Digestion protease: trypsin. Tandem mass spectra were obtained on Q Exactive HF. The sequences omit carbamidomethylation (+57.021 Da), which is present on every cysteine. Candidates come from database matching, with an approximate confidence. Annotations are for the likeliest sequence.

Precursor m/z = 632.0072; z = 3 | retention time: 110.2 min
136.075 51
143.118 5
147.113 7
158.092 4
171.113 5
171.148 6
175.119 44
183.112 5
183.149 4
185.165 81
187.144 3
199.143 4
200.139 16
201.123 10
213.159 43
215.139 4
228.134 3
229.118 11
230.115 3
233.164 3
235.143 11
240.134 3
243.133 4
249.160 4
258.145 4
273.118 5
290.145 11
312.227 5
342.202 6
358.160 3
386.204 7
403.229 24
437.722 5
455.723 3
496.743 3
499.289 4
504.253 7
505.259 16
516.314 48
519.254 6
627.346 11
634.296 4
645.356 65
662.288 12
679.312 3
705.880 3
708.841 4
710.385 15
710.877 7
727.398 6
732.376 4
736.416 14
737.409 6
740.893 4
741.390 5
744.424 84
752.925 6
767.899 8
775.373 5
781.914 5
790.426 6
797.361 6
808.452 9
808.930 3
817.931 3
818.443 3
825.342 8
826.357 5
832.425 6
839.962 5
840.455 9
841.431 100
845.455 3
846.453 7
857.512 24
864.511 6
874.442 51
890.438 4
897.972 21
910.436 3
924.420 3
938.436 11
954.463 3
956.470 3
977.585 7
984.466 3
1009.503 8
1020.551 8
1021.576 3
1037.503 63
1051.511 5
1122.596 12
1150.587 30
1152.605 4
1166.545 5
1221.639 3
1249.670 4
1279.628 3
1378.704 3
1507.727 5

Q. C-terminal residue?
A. Arginine [R].

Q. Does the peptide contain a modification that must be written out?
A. No, nothing to report.

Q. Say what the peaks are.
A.
- y1 +R, 175.12
- y2 +D, 290.15
- y3 +I, 403.23
- y4 +L, 516.31
- y5 +E, 645.36
- y6 +V, 744.42
- y7 +I, 857.51
- y11++, 710.39
- y12++ +D, 767.90
- y13++ +F, 841.43
- y14++ +L, 897.97
- b2 +VL, 213.16
- b7, 874.44
- b7++, 437.72
- b8 +Y, 1037.50
- b8++, 519.25
- b9 +I, 1150.59
- b11 +VE, 1378.70
- y1-NH3, 158.09
- y2-NH3, 273.12
- y3-NH3, 386.20
- y4-NH3, 499.29
- y5-H2O, 627.35
- y13-H2O++, 832.43
- a2, 185.17
- a8, 1009.50
- a9, 1122.60
- internal VE-CO, 201.12
- internal EL-CO, 215.14
- internal VE, 229.12
- internal EL, 243.13
- internal IVE, 342.20
- immonium Y, 136.08

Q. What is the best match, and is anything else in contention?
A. VLFDRNEYIVELIDR
How sure: 99%

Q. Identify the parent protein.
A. Nucleotidyltransferase-like domain-containing protein (BATR1942_01950, A0ABM5LU24), residues 95 to 109.